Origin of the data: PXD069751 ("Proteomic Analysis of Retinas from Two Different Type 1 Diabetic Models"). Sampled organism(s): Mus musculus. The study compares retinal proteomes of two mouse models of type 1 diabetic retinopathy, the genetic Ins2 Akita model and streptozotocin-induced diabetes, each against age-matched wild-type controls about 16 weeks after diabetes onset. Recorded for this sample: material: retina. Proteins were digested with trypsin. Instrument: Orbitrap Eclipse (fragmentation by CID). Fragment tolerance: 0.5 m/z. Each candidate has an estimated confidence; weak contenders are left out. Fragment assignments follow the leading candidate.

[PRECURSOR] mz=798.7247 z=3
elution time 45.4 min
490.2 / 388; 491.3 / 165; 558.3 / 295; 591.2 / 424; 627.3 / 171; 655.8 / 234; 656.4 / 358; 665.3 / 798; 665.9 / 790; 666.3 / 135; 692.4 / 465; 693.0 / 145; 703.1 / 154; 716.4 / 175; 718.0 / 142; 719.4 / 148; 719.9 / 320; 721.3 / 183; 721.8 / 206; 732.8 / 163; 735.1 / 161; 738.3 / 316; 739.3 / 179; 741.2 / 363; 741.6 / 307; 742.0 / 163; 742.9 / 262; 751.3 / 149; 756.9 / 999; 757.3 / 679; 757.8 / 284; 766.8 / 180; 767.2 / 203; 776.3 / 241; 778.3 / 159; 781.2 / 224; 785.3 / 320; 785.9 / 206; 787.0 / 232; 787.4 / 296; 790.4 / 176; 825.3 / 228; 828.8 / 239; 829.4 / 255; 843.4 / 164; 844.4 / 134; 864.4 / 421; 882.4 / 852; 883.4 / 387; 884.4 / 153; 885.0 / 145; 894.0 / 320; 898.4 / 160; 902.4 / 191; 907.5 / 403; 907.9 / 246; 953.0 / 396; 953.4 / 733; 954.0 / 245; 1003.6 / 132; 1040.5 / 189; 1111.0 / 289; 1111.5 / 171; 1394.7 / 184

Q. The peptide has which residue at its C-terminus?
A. It is arginine (R).

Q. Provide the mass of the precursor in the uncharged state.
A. M = (m/z − 1.00728) × 3 = 2393.152 Da.

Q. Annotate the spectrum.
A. {"490.2": "y4+", "491.3": "y4+ isotope", "591.2": "y5+", "627.3": "b13++", "656.4": "y13++", "716.4": "b7+", "721.3": "b15++ or y6-NH3+", "738.3": "y6+", "739.3": "y6+ isotope", "756.9": "b16++", "776.3": "y16++ or b17-H2O++", "785.3": "b17++", "825.3": "y7+", "828.8": "b18++", "882.4": "y8+", "883.4": "y8+ isotope", "902.4": "b19++", "953.0": "b20++", "953.4": "y9+", "1111.0": "b23++"}

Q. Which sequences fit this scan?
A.
- DIAITSDKPAAAVGMAGSFTDAER | 99%